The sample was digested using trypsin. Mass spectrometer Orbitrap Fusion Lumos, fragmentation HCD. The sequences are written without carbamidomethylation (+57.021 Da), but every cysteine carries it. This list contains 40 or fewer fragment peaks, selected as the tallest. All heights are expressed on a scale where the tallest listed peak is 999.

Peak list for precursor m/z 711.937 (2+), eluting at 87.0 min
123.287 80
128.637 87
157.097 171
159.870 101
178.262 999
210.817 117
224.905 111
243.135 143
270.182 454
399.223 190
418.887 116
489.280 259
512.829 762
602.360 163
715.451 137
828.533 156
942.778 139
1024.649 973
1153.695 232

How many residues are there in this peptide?
12 amino acid residues.

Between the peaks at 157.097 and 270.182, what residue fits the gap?
Taking the difference yields 113.085, in agreement with leucine or isoleucine (L/I), residue mass 113.084.

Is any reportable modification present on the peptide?
Yes, it has carbamylation on the N-terminus.

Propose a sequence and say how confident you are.
[+43.0058]-LLEPVLLLGKER
How sure: 85%

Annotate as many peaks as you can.
1024.65  y9
512.83  y9++
270.18  b2
489.28  y4
1153.70  y10
399.22  b3
157.10  b1
602.36  y5
828.53  y7
243.14  internal LE
715.45  y6

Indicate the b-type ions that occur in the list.
b1, b2 and b3.

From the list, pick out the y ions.
y4, y5, y6, y7, y9 and y10.